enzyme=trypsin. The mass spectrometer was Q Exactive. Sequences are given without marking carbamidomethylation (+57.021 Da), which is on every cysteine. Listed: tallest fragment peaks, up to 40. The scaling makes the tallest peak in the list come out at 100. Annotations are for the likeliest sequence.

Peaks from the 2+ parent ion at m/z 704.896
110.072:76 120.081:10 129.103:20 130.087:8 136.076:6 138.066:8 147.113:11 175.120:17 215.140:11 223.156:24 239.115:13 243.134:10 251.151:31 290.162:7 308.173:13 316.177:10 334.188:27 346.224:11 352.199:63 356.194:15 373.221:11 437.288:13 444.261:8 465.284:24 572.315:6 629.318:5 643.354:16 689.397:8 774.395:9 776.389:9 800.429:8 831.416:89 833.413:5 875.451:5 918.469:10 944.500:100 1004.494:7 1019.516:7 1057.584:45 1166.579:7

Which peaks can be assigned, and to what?
y1 175.120, y3 373.221, y4 444.261, y5 572.315, y6 643.354, y7 774.395, y8 831.416, y9 944.500, y10 1057.584, b2 215.140, b3 352.199, b4 465.284, y3-NH3 356.194, b3-H2O 334.188, a4 437.288, internal HL-CO 223.156, internal TH 239.115, internal HL 251.151, Imm-H 110.072

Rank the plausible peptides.
LTHLLGMAQAPTR
Match probability: 90%

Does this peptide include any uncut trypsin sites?
It has none.

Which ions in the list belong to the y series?
y1, y3, y4, y5, y6, y7, y8, y9 and y10.